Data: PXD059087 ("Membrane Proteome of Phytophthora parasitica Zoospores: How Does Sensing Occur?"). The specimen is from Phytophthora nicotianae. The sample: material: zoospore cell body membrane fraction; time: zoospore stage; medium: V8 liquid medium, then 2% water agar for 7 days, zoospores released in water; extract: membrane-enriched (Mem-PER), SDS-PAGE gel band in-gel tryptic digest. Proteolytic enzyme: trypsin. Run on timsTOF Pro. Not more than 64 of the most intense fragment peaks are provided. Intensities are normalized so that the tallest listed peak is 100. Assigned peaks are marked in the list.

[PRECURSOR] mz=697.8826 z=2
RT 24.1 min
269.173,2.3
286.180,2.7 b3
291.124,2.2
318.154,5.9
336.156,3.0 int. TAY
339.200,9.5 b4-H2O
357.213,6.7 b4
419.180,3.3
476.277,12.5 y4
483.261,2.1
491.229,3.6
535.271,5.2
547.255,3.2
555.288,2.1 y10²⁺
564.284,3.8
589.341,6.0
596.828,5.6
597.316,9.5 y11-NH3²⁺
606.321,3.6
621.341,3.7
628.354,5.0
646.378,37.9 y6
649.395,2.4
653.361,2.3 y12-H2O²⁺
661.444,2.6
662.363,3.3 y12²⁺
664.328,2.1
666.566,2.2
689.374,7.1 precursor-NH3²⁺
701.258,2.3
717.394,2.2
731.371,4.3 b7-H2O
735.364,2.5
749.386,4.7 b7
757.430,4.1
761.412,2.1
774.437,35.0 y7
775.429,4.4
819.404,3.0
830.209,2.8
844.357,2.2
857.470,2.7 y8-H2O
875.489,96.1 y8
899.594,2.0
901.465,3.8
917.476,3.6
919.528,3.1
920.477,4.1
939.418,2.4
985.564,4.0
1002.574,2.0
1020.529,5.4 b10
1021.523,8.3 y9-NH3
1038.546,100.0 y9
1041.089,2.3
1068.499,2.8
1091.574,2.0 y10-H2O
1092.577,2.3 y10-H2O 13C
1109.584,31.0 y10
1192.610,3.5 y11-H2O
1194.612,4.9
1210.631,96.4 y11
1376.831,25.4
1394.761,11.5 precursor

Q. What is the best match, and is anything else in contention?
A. AITAYTQGLTVEK - very high

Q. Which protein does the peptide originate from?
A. Chaperone DnaK (L914_12565, W2N1C1), residues 141 to 153 (not unique: other genes encoding it, 4).

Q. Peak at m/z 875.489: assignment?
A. The signal at m/z 875.489 corresponds to y8, namely the last 8 residues (TQGLTVEK), charge 1+.

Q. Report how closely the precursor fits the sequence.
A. Error +3.8 ppm vs. calculated m/z 697.8799.